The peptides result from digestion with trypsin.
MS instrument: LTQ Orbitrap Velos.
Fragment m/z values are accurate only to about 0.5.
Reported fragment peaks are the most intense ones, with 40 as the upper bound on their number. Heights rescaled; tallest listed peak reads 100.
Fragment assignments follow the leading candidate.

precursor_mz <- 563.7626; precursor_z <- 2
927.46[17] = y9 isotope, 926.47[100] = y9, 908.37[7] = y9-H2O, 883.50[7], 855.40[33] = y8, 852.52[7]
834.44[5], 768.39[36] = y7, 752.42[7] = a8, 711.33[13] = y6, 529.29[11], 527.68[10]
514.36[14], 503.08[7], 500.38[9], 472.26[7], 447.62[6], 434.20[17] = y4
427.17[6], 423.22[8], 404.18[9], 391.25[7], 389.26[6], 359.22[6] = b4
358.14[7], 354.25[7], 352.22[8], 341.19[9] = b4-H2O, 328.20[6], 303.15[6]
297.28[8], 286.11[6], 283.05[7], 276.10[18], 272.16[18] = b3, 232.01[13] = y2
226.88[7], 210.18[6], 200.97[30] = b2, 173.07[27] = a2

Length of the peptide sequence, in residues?
It contains 11 residues.

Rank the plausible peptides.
{"TVASGYNSDGR": "very high, 99%"}

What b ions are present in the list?
b2, b3 and b4.

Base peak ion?
That's y9 at m/z 926.47, in other words the last 9 residues (ASGYNSDGR), charge 1+.

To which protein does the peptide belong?
Uncharacterized protein (CGC21_2495, A0A3S5H573), residues 314 to 324 (other genes whose proteins hold it: 1).

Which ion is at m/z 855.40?
The peak at m/z 855.40 is assigned to y8, which represents the last 8 residues (SGYNSDGR), charge 1+.